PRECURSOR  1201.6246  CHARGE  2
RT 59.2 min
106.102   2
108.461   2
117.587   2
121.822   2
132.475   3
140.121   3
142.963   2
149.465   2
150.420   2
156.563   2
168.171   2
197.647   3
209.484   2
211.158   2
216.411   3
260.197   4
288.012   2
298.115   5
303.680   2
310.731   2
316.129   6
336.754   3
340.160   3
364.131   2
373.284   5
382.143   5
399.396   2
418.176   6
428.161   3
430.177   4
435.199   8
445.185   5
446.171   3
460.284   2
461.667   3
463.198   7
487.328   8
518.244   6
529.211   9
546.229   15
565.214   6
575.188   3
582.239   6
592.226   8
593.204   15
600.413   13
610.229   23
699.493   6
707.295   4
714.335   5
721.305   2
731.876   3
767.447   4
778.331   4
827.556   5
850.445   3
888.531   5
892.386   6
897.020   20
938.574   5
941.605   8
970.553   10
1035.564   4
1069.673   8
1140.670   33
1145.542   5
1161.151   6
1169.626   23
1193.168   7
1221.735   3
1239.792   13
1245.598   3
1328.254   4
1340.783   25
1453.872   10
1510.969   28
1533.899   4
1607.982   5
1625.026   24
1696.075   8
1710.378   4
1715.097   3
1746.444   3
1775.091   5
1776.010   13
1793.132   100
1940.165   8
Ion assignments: y2 = 260.197 | y3 = 373.284 | y4 = 487.328 | y5 = 600.413 | y6 = 699.493 | y7 = 827.556 | y10 = 1140.670 | y12 = 1340.783 | y13 = 1453.872 | y17 2+ = 897.020 | y18 2+ = 970.553 | b4 = 316.129 | b5 = 463.198 | b6 = 610.229 | b7 = 707.295 | b8 = 778.331 | b9 = 892.386 | y17-NH3 = 1776.010 | y19-NH3 2+ = 1035.564 | b4-H2O = 298.115 | b5-H2O = 445.185 | b5-NH3 = 446.171 | b6-H2O = 592.226 | b6-NH3 = 593.204 | a5 = 435.199 | a6 = 582.239 | SFM[Oxidation] internal = 382.143 | M[Oxidation]PAN internal = 430.177
Top hit: GGNSFM[Oxidation]PANGLTVAQNQVLNLIK
Estimated probability: 0.99
Mods: oxidation on M6
Elemental formula: C104H172N30O33S
Error: -3.2 ppm
Bonds covered: 15 of 22
From protein: Replication protein A 32 kDa subunit (RPA2, P15927)
Protein positions: 195-217
Measured neutral mass: 2401.235 Da
Residues whose order the peaks leave open: G1-S4, T12-V13, A14-N16, I22-K23

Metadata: The material is from Homo sapiens. Frag. method: HCD.